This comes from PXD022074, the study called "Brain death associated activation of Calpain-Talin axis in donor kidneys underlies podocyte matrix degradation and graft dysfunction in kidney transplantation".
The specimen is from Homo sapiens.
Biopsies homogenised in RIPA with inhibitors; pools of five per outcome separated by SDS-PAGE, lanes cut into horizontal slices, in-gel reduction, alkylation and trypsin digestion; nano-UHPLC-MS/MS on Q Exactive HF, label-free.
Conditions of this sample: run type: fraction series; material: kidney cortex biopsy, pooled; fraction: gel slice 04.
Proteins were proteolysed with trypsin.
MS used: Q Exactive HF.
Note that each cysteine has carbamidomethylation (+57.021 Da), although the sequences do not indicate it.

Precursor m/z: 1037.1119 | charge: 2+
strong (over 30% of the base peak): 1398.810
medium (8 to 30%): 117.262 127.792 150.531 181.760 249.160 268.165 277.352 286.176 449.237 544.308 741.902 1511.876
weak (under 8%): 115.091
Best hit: IATLYLPLFGLLIENVQR
Confidence in the match: low
Alternative assignments: none in contention
Measured neutral mass: 2072.209 Da
Interpreted peaks: 1398.810 y(12) | 1511.876 y(13) | 286.176 b(3) | 268.165 b(3)-H2O | 544.308 b(5)-H2O | 449.237 int. ATLY